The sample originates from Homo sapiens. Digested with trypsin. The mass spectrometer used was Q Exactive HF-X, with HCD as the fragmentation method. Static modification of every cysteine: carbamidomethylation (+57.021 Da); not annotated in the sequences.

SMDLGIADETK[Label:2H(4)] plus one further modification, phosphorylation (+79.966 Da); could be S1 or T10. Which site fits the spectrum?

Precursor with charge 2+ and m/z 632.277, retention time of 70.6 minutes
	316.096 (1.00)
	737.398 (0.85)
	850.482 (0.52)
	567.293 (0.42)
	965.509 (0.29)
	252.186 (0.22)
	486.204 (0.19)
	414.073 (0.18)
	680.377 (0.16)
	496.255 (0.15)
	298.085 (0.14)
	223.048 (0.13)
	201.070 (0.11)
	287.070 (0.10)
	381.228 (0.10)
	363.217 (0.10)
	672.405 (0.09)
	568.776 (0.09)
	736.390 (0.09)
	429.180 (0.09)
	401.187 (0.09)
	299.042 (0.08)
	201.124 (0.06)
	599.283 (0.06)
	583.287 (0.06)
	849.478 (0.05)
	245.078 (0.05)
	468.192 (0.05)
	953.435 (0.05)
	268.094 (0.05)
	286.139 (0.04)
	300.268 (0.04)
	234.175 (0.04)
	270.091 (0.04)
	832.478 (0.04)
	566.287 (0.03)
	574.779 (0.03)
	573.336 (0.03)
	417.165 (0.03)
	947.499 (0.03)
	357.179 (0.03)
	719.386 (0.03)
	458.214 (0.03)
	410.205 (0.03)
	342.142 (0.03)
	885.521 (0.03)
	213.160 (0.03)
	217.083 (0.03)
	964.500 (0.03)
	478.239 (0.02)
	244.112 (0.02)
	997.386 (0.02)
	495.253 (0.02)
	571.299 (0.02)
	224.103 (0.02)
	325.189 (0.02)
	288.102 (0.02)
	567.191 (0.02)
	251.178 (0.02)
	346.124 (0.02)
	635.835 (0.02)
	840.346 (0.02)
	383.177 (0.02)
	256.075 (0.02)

Compatible with y5 at 567.293, y7 at 737.398 and y8 at 850.482: S1. Not compatible: T10. With the modification at S1, the peptide reads S[Phospho]MDLGIADETK[Label:2H(4)].

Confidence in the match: secure, 99%
Interpreted peaks: b3-H3PO4 at 316.096 | y7 at 737.398 | y8 at 850.482 | y5 at 567.293 | y9 at 965.509 | y2 at 252.186 | b5-H3PO4 at 486.204 | b3 at 414.073 | y6 at 680.377 | y4 at 496.255 | b2-H3PO4 at 201.070 | y3 at 381.228 | y3-H2O at 363.217 | b4-H3PO4 at 429.180 | b6-H3PO4 at 599.283 | precursor-H3PO4++ at 583.287 | DE internal at 245.078 | DLG internal at 286.139 | y2-H2O at 234.175 | y8-H2O at 832.478 | ADET internal at 417.165 | y9-H2O at 947.499 | GIAD internal at 357.179 | y7-H2O at 719.386 | DE-CO internal at 217.083 | DET internal at 346.124